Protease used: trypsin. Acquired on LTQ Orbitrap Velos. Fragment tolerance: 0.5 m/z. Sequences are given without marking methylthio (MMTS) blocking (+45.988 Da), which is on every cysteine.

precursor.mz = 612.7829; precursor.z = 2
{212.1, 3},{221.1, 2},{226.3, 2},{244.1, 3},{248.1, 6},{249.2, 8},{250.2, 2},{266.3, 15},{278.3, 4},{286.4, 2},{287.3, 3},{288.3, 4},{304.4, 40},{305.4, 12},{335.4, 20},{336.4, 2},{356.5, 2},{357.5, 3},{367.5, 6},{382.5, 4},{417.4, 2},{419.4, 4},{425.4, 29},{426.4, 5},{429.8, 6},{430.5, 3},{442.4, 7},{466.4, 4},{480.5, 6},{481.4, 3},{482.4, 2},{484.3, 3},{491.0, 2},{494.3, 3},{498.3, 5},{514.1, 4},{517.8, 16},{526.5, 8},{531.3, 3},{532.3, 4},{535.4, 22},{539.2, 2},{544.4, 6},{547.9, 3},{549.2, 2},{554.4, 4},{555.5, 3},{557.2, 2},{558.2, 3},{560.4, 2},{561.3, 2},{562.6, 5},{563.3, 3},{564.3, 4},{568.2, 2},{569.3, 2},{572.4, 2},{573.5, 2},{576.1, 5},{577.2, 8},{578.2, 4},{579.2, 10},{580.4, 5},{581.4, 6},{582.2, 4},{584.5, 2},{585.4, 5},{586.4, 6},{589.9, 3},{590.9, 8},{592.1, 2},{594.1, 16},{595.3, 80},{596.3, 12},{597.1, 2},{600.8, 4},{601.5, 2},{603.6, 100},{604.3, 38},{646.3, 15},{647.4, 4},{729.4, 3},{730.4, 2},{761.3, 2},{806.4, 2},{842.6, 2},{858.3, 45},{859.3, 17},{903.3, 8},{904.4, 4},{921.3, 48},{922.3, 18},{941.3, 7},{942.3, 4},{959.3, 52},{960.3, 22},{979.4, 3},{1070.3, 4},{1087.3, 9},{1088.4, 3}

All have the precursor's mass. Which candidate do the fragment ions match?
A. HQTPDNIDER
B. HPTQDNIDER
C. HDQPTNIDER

The answer is HQTPDNIDER, option A. Matched b and y ions: 16 for A, 11 for B and 9 for C.

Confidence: confident, 99%
Labelled peaks: precursor-H2O²⁺ = 603.6 | y8 = 959.3 | b8 = 921.3 | y7 = 858.3 | y2 = 304.4 | y8 isotope = 960.3 | y9-H2O²⁺ = 535.4 | b8 isotope = 922.3 | y7 isotope = 859.3 | b2 = 266.3 | y5 = 646.3 | b5 = 579.2 | y9 = 1087.3 | b2-NH3 = 249.2 | b8-H2O = 903.3 | y8-H2O = 941.3 | b2-H2O = 248.1 | b5 isotope = 580.4 | y4 = 532.3 | y5 isotope = 647.4 | y9 isotope = 1088.4 | b5-H2O = 561.3 | y6 = 761.3 | b7 = 806.4